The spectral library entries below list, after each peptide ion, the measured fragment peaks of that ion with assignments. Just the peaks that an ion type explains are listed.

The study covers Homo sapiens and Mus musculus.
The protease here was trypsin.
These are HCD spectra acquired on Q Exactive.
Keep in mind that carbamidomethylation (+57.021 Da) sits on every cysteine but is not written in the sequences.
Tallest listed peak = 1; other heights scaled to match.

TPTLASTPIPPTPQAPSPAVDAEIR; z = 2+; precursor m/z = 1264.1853
175.119: 0.028 = y1
282.145: 0.024 = b3-H2O
296.160: 0.026 = PPT internal
312.191: 0.030 = PTL internal
383.229: 0.084 = PTLA internal
395.228: 0.029 = b4-H2O
413.239: 0.094 = b4
466.266: 0.100 = b5-H2O
484.276: 0.235 = b5
488.282: 0.100 = y4
553.297: 0.106 = b6-H2O
571.310: 0.072 = b6
618.321: 0.025 = y12-H2O(2+)
654.348: 0.215 = b7-H2O
672.359: 0.080 = b7
751.395: 0.025 = b8-H2O
823.432: 0.670 = y16(2+)
864.483: 0.065 = b9-H2O
870.465: 0.058 = y8
882.497: 0.210 = b9
928.502: 0.052 = y18(2+)
1054.559: 0.132 = y10
1125.579: 0.056 = y11
1350.707: 0.224 = y13
1548.812: 0.098 = y15
1628.836: 0.025 = y16-NH3
1645.856: 1.000 = y16
1855.998: 0.490 = y18
1957.045: 0.050 = y19
2044.060: 0.055 = y20
2045.074: 0.107 = y20+i
Confidence: 90%

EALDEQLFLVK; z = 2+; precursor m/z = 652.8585
101.071: 0.348 = Imm-Q
102.055: 0.360 = a1
120.081: 1.000 = Imm-F
129.102: 0.733 = y1-H2O
130.087: 0.319 = y1-NH3
147.113: 0.620 = y1
173.092: 0.468 = a2
183.077: 0.224 = b2-H2O
201.087: 0.418 = b2
246.181: 0.240 = y2
359.264: 0.176 = y3
506.336: 0.230 = y4
876.533: 0.177 = y7
991.550: 0.428 = y8
Confidence: 99%